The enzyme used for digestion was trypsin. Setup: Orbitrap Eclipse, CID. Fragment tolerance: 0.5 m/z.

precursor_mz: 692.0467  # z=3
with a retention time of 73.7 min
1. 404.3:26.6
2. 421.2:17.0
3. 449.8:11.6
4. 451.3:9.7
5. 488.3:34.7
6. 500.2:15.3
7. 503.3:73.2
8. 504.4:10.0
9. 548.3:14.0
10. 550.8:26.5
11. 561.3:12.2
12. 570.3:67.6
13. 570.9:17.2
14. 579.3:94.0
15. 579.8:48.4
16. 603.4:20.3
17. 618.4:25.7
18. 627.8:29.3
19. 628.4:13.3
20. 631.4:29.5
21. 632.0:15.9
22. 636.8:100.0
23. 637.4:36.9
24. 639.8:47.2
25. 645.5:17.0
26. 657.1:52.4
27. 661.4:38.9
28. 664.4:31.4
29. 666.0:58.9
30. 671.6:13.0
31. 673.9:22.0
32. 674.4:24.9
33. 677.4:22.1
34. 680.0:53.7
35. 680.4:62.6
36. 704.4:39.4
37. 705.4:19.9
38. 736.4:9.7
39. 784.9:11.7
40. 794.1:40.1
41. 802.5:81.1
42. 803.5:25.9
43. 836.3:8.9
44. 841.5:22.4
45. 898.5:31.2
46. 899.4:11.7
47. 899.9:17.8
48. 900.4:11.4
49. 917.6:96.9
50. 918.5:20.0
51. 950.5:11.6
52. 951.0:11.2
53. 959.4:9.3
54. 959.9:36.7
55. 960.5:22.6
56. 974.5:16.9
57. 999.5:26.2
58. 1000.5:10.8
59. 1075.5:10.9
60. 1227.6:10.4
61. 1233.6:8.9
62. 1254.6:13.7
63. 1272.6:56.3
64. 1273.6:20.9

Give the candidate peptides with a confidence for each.
1) (tmtpro)-VVWIDGTTGHTDLVTR - 0.99

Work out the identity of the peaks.
488.3 [y4] | 603.4 [y5] | 704.4 [y6] | 841.5 [y7] | 421.2 [y7^2+] | 898.5 [y8] | 449.8 [y8^2+] | 999.5 [y9] | 500.2 [y9^2+] | 550.8 [y10^2+] | 579.3 [y11^2+] | 1272.6 [y12] | 636.8 [y12^2+] | 404.3 [b1] | 503.3 [b2] | 802.5 [b4] | 917.6 [b5] | 974.5 [b6] | 1075.5 [b7] | 1233.6 [b9] | 736.4 [b11^2+] | 794.1 [b12^2+] | 899.9 [b14^2+] | 950.5 [b15^2+] | 1254.6 [y12-H2O] | 784.9 [b12-H2O^2+] | 661.4 [a3] | 504.4 [b2 isotope] | 705.4 [y6 isotope] | 803.5 [b4 isotope] | 899.4 [y8 isotope] | 918.5 [b5 isotope] | 1000.5 [y9 isotope] | 1273.6 [y12 isotope]

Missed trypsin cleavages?
It has none.

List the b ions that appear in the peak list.
b1, b2, b4, b5, b6, b7, b9, b11, b12, b14 and b15.